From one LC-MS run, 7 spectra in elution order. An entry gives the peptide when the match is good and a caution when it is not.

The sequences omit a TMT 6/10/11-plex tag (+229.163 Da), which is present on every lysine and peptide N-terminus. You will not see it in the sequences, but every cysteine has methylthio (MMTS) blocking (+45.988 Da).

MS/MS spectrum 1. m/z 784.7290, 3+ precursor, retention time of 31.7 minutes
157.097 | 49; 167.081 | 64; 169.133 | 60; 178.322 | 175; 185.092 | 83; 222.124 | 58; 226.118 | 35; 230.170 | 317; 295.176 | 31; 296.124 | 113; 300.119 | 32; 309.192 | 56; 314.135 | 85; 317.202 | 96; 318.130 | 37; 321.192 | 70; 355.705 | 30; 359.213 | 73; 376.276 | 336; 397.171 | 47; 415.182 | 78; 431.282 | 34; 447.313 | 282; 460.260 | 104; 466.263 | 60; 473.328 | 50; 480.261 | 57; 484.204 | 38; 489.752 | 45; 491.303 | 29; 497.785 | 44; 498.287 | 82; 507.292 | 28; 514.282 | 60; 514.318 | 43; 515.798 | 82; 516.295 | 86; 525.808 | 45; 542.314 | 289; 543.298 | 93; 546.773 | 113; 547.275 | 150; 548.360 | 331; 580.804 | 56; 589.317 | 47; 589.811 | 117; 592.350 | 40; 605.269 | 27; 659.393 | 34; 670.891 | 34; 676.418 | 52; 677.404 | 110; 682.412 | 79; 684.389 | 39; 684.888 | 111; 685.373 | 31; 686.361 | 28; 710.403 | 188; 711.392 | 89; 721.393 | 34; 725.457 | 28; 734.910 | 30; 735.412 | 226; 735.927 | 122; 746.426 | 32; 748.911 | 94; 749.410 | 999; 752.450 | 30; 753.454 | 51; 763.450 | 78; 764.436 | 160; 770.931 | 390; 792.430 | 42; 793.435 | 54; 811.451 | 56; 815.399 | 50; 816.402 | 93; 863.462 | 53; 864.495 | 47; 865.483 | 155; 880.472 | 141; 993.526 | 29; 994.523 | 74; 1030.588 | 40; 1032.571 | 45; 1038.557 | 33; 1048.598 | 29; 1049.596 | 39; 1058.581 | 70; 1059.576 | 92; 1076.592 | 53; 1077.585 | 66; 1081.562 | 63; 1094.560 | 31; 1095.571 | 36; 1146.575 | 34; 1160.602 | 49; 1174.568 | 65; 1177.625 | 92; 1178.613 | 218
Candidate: SPQPATS[Phospho]PVPSETSQ[Deamidated]TAK
Posterior probability: 0.90
Explained peaks: 230.17 tag ion, 296.12 int(PSE-H2O), 300.12 int(SET-H2O), 314.14 int(PSE), 317.20 b1, 318.13 int(SET), 376.28 y1, 415.18 int(PSET), 447.31 y2, 514.32 a3, 542.31 b3, 548.36 y3, 580.80 y9-H2O 2+, 589.81 y9 2+, 659.39 y4-H2O, 677.40 y4, 682.41 a5, 710.40 b5, 746.43 y5-H2O, 764.44 y5, 793.44 b6-H2O, 811.45 b6, 865.48 y6, 880.47 b7-H3PO4, 994.52 y7, 1076.59 b9-H3PO4, 1081.56 y8, 1146.58 a9, 1160.60 y9-H2O, 1174.57 b9, 1178.61 y9

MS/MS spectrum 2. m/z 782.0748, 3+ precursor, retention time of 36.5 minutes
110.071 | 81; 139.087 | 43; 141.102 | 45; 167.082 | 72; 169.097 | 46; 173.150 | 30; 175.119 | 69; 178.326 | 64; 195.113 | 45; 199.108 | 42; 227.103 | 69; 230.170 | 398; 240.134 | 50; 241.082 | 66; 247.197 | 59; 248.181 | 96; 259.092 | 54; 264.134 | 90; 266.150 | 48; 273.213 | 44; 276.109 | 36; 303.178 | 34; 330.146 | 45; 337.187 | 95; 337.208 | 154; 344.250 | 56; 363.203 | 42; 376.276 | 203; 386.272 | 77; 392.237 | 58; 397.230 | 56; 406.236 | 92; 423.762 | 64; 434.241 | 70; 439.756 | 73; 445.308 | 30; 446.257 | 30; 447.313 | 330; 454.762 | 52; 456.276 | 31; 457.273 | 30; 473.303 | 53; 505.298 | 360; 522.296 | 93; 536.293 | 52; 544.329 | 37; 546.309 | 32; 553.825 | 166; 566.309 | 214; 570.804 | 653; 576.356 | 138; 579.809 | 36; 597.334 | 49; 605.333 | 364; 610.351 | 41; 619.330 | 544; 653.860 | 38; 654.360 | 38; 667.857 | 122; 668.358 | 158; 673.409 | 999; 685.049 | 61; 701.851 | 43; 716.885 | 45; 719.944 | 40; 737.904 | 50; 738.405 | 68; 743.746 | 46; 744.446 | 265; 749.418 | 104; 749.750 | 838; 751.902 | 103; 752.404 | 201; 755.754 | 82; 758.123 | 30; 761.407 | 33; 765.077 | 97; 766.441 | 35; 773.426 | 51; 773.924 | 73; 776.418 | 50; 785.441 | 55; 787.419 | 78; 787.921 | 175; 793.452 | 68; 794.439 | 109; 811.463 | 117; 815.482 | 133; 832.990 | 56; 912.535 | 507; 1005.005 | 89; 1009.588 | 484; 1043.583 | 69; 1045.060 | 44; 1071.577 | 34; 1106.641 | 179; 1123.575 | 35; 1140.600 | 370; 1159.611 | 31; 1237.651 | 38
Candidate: RSPGPSPYS[Phospho]PPPAAPEAK
Posterior probability: 0.99
Peptide ends: one end was not made by the enzyme
Explained peaks: 141.10 int(PA-CO), 169.10 int(PA), 195.11 int(PP), 199.11 int(PE-CO), 227.10 int(PE), 230.17 tag ion, 240.13 int(PAA), 266.15 int(PPA), 337.19 int(PPAA), 337.21 y4 2+, 363.20 int(PPPA), 376.28 y1, 386.27 b1, 397.23 b6-H2O 2+, 406.24 b6 2+, 434.24 int(PPPAA), 445.31 a2, 447.31 y2, 454.76 b7 2+, 456.28 b2-NH3, 473.30 b2, 505.30 y8 2+, 536.29 b8 2+, 553.83 y9 2+, 570.80 b9-H3PO4 2+, 576.36 y3, 610.35 b4-NH3, 619.33 b10-H3PO4 2+, 667.86 b11-H3PO4 2+, 668.36 b11-H3PO4 2+ iso1, 673.41 y4, 744.45 y5, 749.42 precursor-H3PO4 3+, 751.90 b13-H3PO4 2+, 787.42 b14-H3PO4 2+, 793.45 b6-H2O, 794.44 b6-NH3, 811.46 b6, 815.48 y6, 912.54 y7, 1009.59 y8, 1043.58 a8, 1071.58 b8, 1106.64 y9, 1140.60 b9-H3PO4, 1237.65 b10-H3PO4

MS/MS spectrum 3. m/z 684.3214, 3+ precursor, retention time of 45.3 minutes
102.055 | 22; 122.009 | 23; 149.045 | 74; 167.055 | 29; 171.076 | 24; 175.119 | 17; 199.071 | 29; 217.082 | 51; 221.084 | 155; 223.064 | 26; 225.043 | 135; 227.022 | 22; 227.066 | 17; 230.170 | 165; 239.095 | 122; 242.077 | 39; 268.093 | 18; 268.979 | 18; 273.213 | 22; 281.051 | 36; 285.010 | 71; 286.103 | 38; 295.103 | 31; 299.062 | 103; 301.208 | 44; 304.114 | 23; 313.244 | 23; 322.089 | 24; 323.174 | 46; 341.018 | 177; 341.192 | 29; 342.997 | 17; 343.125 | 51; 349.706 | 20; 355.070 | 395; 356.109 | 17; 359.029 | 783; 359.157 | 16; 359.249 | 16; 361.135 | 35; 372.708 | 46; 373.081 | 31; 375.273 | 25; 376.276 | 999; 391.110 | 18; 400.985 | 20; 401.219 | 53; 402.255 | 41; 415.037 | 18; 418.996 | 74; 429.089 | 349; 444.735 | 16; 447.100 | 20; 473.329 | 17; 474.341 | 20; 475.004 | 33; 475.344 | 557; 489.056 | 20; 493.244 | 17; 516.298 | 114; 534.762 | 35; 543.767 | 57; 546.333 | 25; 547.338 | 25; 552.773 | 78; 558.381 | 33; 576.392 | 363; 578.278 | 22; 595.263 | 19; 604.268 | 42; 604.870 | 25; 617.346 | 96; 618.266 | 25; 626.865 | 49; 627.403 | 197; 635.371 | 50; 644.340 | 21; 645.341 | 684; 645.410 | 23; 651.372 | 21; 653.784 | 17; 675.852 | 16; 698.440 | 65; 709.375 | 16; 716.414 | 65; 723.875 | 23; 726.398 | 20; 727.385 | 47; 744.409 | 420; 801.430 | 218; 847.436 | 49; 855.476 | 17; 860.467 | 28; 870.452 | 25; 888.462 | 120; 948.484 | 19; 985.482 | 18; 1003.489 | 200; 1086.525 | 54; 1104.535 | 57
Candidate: ATNEVGSDTCACTVK via the M+2 peak
Posterior probability: 0.99
Explained peaks: 102.06 E immonium, 199.07 int(DT-H2O), 217.08 int(DT), 230.17 tag ion, 273.21 a1, 286.10 int(SDT-H2O), 301.21 b1, 304.11 int(SDT), 322.09 int(TCA), 359.16 int(VGSD), 359.25 y1-NH3, 361.14 int(GSDT), 376.28 y1, 402.26 b2, 475.34 y2, 516.30 b3, 558.38 y3-H2O, 576.39 y3, 617.35 a4, 645.34 b4, 716.41 a5, 726.40 b5-H2O, 727.39 b5-NH3, 744.41 b5, 801.43 b6, 860.47 a7, 870.45 b7-H2O, 888.46 b7, 985.48 b8-H2O, 1003.49 b8, 1086.53 b9-H2O, 1104.54 b9

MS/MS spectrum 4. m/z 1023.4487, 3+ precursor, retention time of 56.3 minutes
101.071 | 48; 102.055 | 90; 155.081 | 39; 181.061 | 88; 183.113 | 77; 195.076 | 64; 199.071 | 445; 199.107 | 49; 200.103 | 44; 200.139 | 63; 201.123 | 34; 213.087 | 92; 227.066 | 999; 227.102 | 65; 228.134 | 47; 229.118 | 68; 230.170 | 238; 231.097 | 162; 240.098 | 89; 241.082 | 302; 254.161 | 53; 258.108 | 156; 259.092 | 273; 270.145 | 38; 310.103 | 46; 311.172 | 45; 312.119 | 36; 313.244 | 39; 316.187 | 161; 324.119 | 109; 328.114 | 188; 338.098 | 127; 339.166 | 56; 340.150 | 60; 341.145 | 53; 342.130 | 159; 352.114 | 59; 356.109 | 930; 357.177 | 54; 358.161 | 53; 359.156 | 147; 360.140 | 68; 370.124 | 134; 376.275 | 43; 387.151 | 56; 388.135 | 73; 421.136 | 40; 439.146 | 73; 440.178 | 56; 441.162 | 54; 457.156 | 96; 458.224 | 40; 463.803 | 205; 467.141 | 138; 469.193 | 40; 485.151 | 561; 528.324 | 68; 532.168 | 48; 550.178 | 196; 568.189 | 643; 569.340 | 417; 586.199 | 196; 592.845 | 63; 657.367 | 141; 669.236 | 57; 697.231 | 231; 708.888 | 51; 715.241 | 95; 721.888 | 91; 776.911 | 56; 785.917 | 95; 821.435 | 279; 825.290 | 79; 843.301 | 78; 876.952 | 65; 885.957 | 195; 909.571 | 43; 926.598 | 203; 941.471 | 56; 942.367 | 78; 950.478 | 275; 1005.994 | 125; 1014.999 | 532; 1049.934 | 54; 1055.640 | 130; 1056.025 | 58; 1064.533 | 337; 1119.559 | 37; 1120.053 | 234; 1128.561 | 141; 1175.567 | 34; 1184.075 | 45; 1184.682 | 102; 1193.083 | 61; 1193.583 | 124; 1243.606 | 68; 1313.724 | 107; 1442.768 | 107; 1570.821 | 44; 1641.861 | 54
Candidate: no reliable match

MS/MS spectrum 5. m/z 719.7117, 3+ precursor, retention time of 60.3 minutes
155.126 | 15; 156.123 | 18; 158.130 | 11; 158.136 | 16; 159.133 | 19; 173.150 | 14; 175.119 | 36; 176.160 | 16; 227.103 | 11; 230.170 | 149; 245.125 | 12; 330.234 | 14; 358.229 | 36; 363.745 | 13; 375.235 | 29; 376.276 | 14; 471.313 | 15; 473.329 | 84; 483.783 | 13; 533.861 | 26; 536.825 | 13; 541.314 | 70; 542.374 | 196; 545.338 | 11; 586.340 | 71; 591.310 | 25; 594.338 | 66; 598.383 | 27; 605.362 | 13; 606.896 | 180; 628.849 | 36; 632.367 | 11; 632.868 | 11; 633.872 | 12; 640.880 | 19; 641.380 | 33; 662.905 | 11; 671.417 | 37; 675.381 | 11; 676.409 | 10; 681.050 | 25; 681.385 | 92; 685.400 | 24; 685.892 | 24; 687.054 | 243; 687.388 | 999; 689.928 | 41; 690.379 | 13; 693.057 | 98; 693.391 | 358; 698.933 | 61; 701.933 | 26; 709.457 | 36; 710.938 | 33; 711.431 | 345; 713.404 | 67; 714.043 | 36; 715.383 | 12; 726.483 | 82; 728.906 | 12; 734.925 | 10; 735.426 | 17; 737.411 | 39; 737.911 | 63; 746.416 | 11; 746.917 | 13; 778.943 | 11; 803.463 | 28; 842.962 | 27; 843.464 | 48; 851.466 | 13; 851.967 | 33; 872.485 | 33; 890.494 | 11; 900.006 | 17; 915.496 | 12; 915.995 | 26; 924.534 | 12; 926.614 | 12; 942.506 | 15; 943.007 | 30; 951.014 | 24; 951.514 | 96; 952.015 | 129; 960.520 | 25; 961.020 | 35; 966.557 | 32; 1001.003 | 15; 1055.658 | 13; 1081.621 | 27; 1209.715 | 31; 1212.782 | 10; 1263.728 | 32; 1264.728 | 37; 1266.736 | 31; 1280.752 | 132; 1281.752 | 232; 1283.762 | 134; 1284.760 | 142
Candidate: QLDEKDSLVS[Phospho]Q[Deamidated]LSR
Posterior probability: 0.55
Also possible: anything else [0.45]
Explained peaks: 175.12 y1, 230.17 tag ion, 245.13 y2-NH3, 330.23 a1, 358.23 b1, 375.24 y3, 471.31 b2, 536.83 b5 2+, 586.34 b3, 594.34 b6 2+, 628.85 b7-H2O 2+, 687.05 precursor-H3PO4 3+, 687.39 a4, 714.04 precursor-NH3 3+, 715.38 b4, 734.93 b9-H2O 2+, 735.43 b9-H2O 2+ iso1, 737.41 y11-H3PO4 2+, 737.91 y11-H3PO4 2+ iso1, 842.96 b11-H3PO4 2+, 843.46 b11-H3PO4 2+ iso1, 851.47 y13-H3PO4 2+, 872.49 y8-H3PO4

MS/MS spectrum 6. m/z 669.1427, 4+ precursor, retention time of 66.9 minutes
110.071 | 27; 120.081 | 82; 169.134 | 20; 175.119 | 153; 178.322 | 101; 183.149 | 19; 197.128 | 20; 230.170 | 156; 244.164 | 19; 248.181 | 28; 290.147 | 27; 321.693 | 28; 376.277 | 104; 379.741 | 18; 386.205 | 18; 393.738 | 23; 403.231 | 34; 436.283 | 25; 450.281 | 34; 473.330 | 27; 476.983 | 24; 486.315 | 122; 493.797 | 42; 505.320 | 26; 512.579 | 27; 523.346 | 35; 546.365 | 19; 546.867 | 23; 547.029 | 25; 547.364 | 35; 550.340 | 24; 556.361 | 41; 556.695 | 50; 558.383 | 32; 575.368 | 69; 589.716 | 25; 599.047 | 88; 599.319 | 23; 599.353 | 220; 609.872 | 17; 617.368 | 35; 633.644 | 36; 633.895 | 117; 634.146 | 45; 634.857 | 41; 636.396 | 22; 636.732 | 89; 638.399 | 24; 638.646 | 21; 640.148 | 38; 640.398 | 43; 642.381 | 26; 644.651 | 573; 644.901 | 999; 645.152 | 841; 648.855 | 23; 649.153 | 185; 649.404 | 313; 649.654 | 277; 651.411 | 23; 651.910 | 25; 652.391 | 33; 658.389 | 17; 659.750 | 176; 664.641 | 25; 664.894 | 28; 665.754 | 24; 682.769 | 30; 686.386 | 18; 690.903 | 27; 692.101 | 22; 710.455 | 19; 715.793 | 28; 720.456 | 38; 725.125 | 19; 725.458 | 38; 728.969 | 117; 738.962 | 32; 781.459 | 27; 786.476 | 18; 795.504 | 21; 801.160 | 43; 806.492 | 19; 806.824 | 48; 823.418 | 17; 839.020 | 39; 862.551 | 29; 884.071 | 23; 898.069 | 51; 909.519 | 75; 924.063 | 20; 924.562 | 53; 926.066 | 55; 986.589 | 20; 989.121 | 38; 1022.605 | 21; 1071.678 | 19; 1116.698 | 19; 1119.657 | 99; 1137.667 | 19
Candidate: RTPTTLSIKPLGAIS[Phospho]PVLN[Deamidated]R
Posterior probability: 0.45
Also possible: anything else [0.55]
Explained peaks: 175.12 y1, 230.17 tag ion, 244.16 b2 2+, 290.15 y2, 386.21 y3-NH3, 393.74 b5 2+, 403.23 y3, 450.28 b6 2+, 486.32 b9 3+, 493.80 b7 2+, 550.34 b8 2+, 556.36 b11 3+, 556.70 b11 3+ iso1, 558.38 int(SIK), 575.37 b12 3+, 599.05 b13 3+, 599.35 y5, 644.65 precursor-H3PO4 4+, 644.90 precursor-H3PO4 4+ iso1, 645.15 precursor-H3PO4 4+ iso2, 664.64 precursor-H2O 4+, 664.89 precursor-NH3 4+, 720.46 b9-NH3 2+, 728.97 b9 2+, 738.96 y12-H3PO4 2+, 781.46 y7-H3PO4, 786.48 b5, 795.50 y13-H3PO4 2+, 839.02 y14-H3PO4 2+, 862.55 b12 2+, 898.07 b13 2+, 909.52 y9-H3PO4, 986.59 b7, 989.12 b15-H3PO4 2+, 1022.61 y10-H3PO4, 1119.66 y11-H3PO4

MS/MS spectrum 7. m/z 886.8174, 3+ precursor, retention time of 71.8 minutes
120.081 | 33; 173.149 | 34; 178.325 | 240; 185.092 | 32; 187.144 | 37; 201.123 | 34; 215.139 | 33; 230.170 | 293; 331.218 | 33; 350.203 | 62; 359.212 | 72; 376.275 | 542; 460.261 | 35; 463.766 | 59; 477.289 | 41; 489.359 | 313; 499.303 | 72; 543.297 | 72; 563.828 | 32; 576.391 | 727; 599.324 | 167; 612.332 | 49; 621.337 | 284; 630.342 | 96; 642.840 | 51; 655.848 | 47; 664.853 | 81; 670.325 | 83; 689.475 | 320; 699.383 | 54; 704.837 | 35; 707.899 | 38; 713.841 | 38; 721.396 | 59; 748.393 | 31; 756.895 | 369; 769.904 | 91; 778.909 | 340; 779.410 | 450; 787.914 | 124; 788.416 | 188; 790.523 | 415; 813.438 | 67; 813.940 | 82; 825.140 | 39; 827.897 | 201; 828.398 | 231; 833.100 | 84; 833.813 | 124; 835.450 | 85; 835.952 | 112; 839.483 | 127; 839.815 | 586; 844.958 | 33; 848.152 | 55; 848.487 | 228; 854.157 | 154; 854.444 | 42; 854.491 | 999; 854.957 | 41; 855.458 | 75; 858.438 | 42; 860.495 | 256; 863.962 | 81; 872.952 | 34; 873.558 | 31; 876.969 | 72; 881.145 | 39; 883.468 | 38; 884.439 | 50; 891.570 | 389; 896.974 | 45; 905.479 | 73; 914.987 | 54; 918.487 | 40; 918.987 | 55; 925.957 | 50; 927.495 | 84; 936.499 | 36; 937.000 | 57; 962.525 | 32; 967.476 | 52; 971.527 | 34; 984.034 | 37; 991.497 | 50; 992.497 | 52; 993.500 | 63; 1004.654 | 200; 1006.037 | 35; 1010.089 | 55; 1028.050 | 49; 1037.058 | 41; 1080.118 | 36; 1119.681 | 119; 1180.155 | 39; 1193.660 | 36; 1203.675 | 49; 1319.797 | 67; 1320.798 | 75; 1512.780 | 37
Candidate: Q[Deamidated]TTRINVT[Phospho]DSLDLTTLSIK
Posterior probability: 0.90
Explained peaks: 187.14 int(LT-CO), 201.12 int(SL), 215.14 int(LT), 230.17 tag ion, 331.22 a1, 350.20 b4-H2O 2+, 359.21 b1, 376.28 y1, 460.26 b2, 463.77 b6-H2O 2+, 489.36 y2, 543.30 b3-H2O, 563.83 b8-H3PO4 2+, 576.39 y3, 621.34 b9-H3PO4 2+, 664.85 b10-H3PO4 2+, 670.33 b9 2+, 689.48 y4, 704.84 b10-H2O 2+, 713.84 b10 2+, 721.40 b11-H3PO4 2+, 778.91 b12-H3PO4 2+, 779.41 b12-H3PO4 2+ iso1, 790.52 y5, 827.90 b12 2+, 828.40 b12 2+ iso1, 835.45 b13-H3PO4 2+, 835.95 b13-H3PO4 2+ iso1, 854.16 precursor-H3PO4 3+, 873.56 y6-H2O, 881.15 precursor-NH3 3+, 884.44 b13 2+, 891.57 y6, 914.99 y14 2+, 925.96 b14-H2O 2+, 936.50 b15-H3PO4 2+, 937.00 b15-H3PO4 2+ iso1, 971.53 y15 2+, 1004.65 y7, 1119.68 y8, 1319.80 y10, 1320.80 y10 iso1

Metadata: Organism of origin: Mus musculus. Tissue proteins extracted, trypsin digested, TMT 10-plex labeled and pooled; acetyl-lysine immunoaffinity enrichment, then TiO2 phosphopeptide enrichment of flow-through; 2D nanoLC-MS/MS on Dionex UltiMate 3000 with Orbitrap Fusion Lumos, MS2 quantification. Peptides were produced with trypsin as the protease. MS used: Orbitrap Fusion Lumos.